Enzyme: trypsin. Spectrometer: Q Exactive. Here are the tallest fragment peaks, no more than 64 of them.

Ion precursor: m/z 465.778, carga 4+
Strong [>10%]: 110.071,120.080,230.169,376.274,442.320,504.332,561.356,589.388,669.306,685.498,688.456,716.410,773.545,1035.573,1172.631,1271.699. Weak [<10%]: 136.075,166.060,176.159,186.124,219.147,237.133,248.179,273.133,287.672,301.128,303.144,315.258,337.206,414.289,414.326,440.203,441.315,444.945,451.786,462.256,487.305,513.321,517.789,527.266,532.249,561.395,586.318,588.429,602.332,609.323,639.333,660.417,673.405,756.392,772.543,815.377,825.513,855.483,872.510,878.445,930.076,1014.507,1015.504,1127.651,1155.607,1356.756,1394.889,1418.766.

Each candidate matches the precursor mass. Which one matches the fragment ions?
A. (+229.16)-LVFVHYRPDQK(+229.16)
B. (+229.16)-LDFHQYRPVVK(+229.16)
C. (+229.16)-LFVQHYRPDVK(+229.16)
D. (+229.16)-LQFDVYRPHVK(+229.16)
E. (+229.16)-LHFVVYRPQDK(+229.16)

Answer: A
Count of matched b and y ions: 13 for A, 2 for B, 3 for C, 1 for D and 5 for E.

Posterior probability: 99%
Peak identities: 110.071 immonium H | 120.080 immonium F | 136.075 immonium Y | 230.169 intact tag | 237.133 internal VH | 273.133 internal HY-CO | 301.128 internal HY | 315.258 a1 | 376.274 y1 | 414.326 a2 | 442.320 b2 | 487.305 y2-NH3 | 504.332 y2 | 532.249 internal YRPD | 561.395 a3 | 589.388 b3 | 602.332 y3-NH3 | 688.456 b4 | 716.410 y4 | 825.513 b5 | 855.483 y5-NH3 | 872.510 y5 | 1035.573 y6 | 1127.651 b7-NH3 | 1155.607 y7-NH3 | 1172.631 y7 | 1271.699 y8 | 1356.756 b9 | 1418.766 y9